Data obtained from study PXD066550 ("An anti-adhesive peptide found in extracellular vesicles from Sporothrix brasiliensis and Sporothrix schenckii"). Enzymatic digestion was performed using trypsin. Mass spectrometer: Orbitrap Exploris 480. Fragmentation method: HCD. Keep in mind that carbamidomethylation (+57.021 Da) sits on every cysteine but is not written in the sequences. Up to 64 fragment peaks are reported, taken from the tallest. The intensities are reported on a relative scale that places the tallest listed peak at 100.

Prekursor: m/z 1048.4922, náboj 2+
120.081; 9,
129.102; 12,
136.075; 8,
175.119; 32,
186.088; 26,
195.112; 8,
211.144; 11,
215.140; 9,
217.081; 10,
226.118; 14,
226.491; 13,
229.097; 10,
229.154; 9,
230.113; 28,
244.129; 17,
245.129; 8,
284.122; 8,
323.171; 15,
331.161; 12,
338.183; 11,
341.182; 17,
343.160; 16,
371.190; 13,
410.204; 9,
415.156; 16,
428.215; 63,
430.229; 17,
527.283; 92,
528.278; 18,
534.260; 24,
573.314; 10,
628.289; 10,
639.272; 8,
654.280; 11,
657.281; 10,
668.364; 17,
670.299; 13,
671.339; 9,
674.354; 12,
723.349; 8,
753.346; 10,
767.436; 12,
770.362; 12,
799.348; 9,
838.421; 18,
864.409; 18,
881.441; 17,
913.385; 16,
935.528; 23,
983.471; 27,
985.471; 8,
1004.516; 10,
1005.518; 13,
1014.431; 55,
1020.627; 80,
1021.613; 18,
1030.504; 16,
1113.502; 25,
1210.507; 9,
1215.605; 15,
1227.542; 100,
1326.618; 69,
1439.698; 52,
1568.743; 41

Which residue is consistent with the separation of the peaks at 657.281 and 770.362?
The step is 113.081; leucine or isoleucine (L/I) has residue mass 113.084 and matches it.

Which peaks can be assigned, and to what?
y1 +R at 175.119, y2 +Y at 338.183, y5 +NSM at 670.299, y6 +E at 799.348, y7 +N at 913.385, y8 +T at 1014.431, y9 +V at 1113.502, y10 +N at 1227.542, y11 +V at 1326.618, y12 +L at 1439.698, y13 +E at 1568.743, b2 +GQ at 186.088, b4 +ND at 415.156, b6 +LE at 657.281, b7 +L at 770.362, b9 +VN at 983.471, y10-NH3 at 1210.507, b6-H2O at 639.272, b7-NH3 at 753.346, internal NDL at 343.160, immonium Y at 136.075

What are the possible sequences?
GQNDLELVNVTNENSMYR
Posterior probability: 99%

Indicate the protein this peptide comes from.
Clathrin heavy chain (CHC1, A0ABP0BCQ6, Sporothrix eucalyptigena), residues 931 to 948; it is shared, with other genes numbering 1.

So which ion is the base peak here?
m/z: 1227.542 | Ion: y10 | Description: the last 10 residues (NVTNENSMYR), charge 1+

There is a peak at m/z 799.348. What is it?
The peak at m/z 799.348 is assigned to y6, which represents the last 6 residues (ENSMYR), charge 1+.